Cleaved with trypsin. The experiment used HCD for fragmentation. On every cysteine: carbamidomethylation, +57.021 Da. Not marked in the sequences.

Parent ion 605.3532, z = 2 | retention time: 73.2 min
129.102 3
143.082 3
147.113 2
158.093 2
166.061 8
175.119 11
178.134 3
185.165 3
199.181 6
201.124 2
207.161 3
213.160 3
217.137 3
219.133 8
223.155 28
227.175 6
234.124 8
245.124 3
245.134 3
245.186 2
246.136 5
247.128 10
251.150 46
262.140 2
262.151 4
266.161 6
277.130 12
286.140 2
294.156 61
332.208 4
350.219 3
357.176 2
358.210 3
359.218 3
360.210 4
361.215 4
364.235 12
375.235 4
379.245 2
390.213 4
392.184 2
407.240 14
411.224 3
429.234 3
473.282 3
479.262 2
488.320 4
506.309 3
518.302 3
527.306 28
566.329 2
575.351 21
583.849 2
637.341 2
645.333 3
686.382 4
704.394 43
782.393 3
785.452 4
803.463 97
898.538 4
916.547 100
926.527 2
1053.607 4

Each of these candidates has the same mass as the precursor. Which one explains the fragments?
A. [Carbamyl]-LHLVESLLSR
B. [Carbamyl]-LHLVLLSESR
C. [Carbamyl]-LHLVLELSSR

Answer: A, [Carbamyl]-LHLVESLLSR. b and y ions matched: 13 for A, 11 for B and 11 for C.

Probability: 0.99
Labelled peaks:
| m/z | ion |
|---|---|
| 916.547 | y8 |
| 803.463 | y7 |
| 294.156 | b2 |
| 251.150 | internal-HL |
| 704.394 | y6 |
| 223.155 | internal-HL-CO |
| 527.306 | y9++ |
| 575.351 | y5 |
| 407.240 | b3 |
| 175.119 | y1 |
| 199.181 | internal-LL-CO |
| 266.161 | a2 |
| 227.175 | internal-LL |
| 898.538 | y8-H2O |
| 488.320 | y4 |
| 375.235 | y3 |
| 686.382 | y6-H2O |
| 262.151 | y2 |
| 785.452 | y7-H2O |
| 1053.607 | y9 |
| 129.102 | a1 |
| 358.210 | y3-NH3 |
| 429.234 | internal-LVES |
| 185.165 | internal-LV-CO |
| 506.309 | b4 |
| 245.124 | y2-NH3 |
| 350.219 | internal-HLV |
| 213.160 | internal-LV |
| 201.124 | internal-SL |
| 158.093 | y1-NH3 |
| 379.245 | a3 |
| 479.262 | internal-HLVE |